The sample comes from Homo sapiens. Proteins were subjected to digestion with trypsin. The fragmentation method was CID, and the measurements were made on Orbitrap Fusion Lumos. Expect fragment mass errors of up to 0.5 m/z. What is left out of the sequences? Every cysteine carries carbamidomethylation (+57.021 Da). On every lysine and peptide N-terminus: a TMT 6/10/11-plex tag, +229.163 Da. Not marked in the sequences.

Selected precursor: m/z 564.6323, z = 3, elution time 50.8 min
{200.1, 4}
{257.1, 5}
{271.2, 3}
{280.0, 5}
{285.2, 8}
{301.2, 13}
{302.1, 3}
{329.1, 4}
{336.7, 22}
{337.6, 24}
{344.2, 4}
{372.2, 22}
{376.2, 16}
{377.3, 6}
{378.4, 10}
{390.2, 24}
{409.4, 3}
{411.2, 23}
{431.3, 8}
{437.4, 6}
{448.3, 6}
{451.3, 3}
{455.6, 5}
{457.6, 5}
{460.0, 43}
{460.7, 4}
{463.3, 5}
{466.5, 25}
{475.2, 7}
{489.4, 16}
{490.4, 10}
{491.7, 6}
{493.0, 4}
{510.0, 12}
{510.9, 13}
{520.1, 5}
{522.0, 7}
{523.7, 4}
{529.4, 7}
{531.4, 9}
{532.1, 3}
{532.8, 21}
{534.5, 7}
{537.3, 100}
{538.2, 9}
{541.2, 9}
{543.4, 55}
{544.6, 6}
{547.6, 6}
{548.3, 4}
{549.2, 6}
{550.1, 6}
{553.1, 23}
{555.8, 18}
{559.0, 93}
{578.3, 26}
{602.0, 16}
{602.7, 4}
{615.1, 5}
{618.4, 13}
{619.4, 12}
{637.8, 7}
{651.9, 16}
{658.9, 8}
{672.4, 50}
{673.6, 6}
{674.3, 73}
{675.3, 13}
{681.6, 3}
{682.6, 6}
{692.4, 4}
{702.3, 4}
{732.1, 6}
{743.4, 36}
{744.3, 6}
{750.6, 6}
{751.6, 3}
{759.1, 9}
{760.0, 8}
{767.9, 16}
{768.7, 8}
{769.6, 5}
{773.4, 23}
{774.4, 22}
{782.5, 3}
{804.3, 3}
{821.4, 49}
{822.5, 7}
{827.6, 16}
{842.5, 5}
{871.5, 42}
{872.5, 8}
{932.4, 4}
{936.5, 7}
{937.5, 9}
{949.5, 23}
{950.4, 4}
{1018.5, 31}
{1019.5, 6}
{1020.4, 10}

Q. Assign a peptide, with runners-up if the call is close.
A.
* NSQLAQFHFTNR: almost certain

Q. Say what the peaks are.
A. 390.2 [y3]; 537.3 [y4]; 674.3 [y5]; 821.4 [y6]; 411.2 [y6²⁺]; 949.5 [y7]; 475.2 [y7²⁺]; 1020.4 [y8]; 510.9 [y8²⁺]; 344.2 [b1]; 431.3 [b2]; 672.4 [b4]; 743.4 [b5]; 871.5 [b6]; 1018.5 [b7]; 510.0 [b7²⁺]; 578.3 [b8²⁺]; 651.9 [b9²⁺]; 271.2 [y2-H2O]; 531.4 [a3]; 372.2 [y3-H2O or b5²⁺]; 559.0 [parent-H2O³⁺]; 538.2 [y4 isotope]; 673.6 [b4 isotope]; 675.3 [y5 isotope]; 744.3 [b5 isotope]; 822.5 [y6 isotope]; 872.5 [b6 isotope]; 950.4 [y7 isotope]; 1019.5 [b7 isotope]

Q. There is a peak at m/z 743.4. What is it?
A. The ion b5 accounts for m/z 743.4: the first 5 residues (NSQLA), charge 1+.

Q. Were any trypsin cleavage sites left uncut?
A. No missed sites.

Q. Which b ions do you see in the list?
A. b1, b2, b4, b5, b6, b7, b8 and b9.

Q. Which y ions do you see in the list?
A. y3, y4, y5, y6, y7 and y8.